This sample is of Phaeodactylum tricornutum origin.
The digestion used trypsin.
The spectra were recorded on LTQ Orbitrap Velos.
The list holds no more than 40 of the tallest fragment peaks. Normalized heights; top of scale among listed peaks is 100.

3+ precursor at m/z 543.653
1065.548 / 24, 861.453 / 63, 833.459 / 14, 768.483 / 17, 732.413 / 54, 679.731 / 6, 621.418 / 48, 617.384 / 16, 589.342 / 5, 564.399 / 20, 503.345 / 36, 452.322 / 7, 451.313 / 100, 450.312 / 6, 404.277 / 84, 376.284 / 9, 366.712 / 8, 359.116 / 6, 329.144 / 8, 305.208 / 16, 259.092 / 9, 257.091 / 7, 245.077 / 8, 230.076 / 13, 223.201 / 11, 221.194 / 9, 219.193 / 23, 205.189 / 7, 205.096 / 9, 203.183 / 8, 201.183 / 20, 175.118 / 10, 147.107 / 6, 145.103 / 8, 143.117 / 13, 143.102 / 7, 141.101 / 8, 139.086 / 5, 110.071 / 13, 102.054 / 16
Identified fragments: {"451.313": "y1", "564.399": "y2", "621.418": "y3", "768.483": "y4", "404.277": "b1", "503.345": "b2", "617.384": "b3", "732.413": "b4", "861.453": "b5", "1065.548": "b7", "376.284": "a1", "833.459": "a5", "205.096": "int. FG", "230.076": "int. ND", "329.144": "int. VND", "359.116": "int. NDE", "102.054": "imm. E", "305.208": "whole tag"}
Top candidate: [+304.2054]-VVNDEFGLK[+304.2054] (0.99)
Backbone bonds with an ion: 8 of 8 | Source protein: Glyceraldehyde-3-phosphate dehydrogenase (GapC4, Q2TSX2) | Location: 164-172 | Precursor neutral mass: 1627.937 Da